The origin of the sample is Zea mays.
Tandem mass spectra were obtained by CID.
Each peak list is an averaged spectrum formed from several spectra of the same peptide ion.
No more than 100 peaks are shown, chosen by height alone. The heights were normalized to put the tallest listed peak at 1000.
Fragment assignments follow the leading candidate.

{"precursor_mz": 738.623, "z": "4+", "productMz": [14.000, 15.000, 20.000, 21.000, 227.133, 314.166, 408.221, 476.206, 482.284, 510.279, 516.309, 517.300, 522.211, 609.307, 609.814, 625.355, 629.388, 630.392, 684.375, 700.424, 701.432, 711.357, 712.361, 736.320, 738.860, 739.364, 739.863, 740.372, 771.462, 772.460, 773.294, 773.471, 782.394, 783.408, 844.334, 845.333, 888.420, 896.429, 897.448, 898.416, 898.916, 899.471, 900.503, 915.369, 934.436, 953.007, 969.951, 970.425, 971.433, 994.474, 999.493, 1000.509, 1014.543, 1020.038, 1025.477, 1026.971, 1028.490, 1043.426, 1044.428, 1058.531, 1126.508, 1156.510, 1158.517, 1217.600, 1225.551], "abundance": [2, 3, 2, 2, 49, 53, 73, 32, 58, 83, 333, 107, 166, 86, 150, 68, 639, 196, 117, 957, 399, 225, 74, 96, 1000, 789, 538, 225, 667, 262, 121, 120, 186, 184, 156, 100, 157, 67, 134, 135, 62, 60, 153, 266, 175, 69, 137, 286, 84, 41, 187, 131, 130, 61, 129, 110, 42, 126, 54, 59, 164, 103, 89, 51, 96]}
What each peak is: 516.31 is y4 | 629.39 is y5 | 700.42 is y6 | 771.46 is y7 | 900.50 is y8 | 1014.54 is y9 | 773.29 is b8 | 844.33 is b9 | 915.37 is b10 | 1043.43 is b11 | 522.21 is b11^2 | 1156.51 is b12 | 898.42 is b18^2 | 1126.51 is b23^2 | 314.17 is internal-ALE | 630.39 is y5 iso1 | 701.43 is y6 iso1 | 772.46 is y7 iso1 | 773.47 is y7 iso2 | 845.33 is b9 iso1 | 898.92 is b18^2 iso1 | 1044.43 is b11 iso1
Peptide candidates:
  GVHAM(+15.99)GGM(+15.99)AAQIPIKDDAAANEAALELVR (confidence 0.90)
Molecular formula: C124H207N37O42S2
Calculated monoisotopic mass: 2950.4641 Da
Matched intensity: 46%
Source protein: Malate synthase, glyoxysomal (LIP, P49081)
Location: 333-361
Organism: Zea mays